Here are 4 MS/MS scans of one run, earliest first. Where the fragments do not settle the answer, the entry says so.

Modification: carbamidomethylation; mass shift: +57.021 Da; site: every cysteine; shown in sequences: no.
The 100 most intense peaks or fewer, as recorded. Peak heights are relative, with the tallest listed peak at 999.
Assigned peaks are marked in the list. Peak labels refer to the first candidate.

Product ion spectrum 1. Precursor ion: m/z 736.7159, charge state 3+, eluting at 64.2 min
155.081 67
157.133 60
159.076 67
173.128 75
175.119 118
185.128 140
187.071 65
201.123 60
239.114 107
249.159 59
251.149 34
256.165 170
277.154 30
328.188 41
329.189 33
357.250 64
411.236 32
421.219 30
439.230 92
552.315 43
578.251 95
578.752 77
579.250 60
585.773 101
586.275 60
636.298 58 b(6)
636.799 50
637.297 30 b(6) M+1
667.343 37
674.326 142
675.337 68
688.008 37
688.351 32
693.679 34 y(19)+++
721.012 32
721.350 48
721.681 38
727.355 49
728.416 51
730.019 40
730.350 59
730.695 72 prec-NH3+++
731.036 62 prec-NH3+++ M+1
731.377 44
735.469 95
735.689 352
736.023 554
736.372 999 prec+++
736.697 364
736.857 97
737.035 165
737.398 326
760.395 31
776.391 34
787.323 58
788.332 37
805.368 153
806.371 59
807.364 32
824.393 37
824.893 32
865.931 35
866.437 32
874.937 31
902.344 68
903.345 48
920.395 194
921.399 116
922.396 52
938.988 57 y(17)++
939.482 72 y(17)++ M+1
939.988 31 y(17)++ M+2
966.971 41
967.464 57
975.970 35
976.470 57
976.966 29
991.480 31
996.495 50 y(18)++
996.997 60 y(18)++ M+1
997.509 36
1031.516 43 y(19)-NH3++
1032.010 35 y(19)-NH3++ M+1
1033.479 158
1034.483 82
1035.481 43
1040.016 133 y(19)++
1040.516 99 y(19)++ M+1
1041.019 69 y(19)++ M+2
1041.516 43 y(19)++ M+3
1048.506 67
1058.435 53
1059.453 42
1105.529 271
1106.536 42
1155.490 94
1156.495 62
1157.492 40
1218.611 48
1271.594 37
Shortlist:
1. KSDGFTFVGTRPNRPDGLDK via the M+1 peak (weak, 55%)
Neutral mass: 2207.126 Da (M+1 peak)

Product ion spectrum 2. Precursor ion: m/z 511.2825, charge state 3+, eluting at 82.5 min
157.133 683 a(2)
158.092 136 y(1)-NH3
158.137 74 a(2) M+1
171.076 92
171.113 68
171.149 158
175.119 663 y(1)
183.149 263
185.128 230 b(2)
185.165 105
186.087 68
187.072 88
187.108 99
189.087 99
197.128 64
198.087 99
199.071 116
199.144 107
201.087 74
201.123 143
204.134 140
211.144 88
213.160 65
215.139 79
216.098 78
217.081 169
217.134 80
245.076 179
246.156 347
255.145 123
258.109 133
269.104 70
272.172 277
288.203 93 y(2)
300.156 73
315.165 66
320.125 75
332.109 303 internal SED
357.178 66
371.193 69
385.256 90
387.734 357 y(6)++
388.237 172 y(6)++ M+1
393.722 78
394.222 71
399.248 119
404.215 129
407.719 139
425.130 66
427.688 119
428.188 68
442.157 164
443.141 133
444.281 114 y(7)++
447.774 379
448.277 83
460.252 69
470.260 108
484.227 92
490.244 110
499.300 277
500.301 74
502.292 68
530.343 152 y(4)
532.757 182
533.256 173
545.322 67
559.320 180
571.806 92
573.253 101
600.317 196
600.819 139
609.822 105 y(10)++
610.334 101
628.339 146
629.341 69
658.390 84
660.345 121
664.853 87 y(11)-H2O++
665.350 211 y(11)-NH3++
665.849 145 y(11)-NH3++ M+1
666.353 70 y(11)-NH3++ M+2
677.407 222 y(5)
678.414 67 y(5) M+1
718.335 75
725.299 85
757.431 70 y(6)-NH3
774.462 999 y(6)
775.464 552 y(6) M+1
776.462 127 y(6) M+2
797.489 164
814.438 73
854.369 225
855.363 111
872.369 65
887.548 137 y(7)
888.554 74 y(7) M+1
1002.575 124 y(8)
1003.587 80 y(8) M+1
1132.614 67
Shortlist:
1. ALQSEDLPFNKLR via the M+1 peak (very strong, 99%)
Bonds covered: 9 of 12 | Source protein: ATPase, putative (SPO3089, Q5LNW4) | Neutral mass: 1530.826 Da (M+1 peak) | Order not shown by the fragments: A1-L2, S4-E5, N10-K11

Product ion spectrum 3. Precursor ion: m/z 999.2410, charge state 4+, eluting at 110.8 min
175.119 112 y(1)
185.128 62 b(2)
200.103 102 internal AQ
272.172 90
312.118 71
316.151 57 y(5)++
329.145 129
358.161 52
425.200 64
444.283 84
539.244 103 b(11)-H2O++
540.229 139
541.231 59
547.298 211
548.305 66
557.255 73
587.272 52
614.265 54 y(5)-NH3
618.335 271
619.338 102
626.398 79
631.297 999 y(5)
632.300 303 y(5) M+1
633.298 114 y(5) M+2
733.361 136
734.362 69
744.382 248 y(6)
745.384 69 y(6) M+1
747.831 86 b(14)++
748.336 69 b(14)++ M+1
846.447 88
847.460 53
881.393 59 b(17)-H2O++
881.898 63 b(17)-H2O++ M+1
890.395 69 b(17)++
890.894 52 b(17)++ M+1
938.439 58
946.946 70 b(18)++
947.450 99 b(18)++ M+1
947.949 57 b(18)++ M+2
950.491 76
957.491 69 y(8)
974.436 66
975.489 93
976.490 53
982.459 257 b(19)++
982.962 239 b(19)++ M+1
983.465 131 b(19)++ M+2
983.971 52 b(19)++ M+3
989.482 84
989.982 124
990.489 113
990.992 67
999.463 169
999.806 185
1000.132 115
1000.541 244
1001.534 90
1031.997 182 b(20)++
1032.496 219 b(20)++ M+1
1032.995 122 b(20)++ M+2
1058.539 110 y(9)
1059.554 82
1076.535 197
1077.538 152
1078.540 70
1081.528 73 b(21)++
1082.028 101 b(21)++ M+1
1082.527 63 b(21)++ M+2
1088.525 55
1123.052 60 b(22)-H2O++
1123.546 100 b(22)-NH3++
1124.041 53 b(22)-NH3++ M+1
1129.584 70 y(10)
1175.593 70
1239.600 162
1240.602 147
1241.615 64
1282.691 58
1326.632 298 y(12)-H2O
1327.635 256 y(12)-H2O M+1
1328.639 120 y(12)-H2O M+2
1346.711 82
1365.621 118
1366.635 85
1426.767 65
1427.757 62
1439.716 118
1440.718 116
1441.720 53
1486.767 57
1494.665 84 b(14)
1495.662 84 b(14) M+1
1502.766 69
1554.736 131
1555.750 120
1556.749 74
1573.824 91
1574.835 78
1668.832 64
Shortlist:
1. LASHGLDQGTDHFDPSTLAVVTIDTGNTATNVIPAQCR via the M+1 peak (strong, 85%)
Bonds covered: 13 of 37 | Source protein: Succinyl-diaminopimelate desuccinylase (dapE, Q5LN80) | Neutral mass: 3992.935 Da (M+1 peak) | Order not shown by the fragments: L1-A2, S3-D14, P15-T17, T22-T28, N31-V32, P34-C37

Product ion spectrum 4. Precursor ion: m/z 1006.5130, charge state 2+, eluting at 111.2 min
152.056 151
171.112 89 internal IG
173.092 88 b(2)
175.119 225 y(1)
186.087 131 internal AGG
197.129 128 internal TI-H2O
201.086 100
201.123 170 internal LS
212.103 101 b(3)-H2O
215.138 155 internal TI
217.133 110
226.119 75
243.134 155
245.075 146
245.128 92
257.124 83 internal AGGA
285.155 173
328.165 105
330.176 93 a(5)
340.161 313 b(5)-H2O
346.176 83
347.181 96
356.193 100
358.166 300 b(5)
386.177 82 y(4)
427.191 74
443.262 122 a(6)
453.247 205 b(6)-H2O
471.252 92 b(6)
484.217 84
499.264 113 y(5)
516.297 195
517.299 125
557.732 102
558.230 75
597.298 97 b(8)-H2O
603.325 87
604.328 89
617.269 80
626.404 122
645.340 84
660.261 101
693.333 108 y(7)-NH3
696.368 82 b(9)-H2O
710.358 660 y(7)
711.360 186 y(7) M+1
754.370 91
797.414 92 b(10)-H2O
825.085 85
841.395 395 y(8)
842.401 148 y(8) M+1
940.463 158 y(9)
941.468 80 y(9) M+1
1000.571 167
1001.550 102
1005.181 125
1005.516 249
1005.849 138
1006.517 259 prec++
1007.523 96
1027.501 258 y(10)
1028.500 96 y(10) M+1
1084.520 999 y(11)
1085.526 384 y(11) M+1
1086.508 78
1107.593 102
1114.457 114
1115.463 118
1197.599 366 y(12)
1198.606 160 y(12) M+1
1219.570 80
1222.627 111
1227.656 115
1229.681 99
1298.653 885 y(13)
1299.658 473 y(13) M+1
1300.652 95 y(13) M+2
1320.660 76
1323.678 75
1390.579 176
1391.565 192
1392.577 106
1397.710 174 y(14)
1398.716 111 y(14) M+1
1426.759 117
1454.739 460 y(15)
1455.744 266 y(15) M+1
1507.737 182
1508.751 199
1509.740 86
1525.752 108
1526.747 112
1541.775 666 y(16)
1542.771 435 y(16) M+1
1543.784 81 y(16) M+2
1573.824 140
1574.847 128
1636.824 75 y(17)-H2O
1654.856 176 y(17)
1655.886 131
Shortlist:
1. TAGGALSGVTIGSVMPNLD(-h2o)GGR (strong, 85%)
Error: -2.1 ppm | Bonds covered: 15 of 21 | Source protein: Porin domain-containing protein (SPO2290, Q5LR41) | Neutral mass: 2011.011 Da | Order not shown by the fragments: T1-A2, G3-A5, P16-N17, D19-G21

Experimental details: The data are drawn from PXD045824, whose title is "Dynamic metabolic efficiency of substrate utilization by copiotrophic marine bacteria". Species in the dataset: Alteromonas macleodii and Ruegeria pomeroyi DSS-3. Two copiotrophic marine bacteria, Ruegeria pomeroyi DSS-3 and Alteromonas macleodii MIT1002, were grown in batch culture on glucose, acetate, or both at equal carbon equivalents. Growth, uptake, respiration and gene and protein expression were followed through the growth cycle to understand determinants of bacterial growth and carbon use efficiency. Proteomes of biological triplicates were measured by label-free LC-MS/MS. Sample conditions: strain: DSS-3; material: cells; medium: glucose + acetate. enzyme=trypsin. Run on Orbitrap Fusion.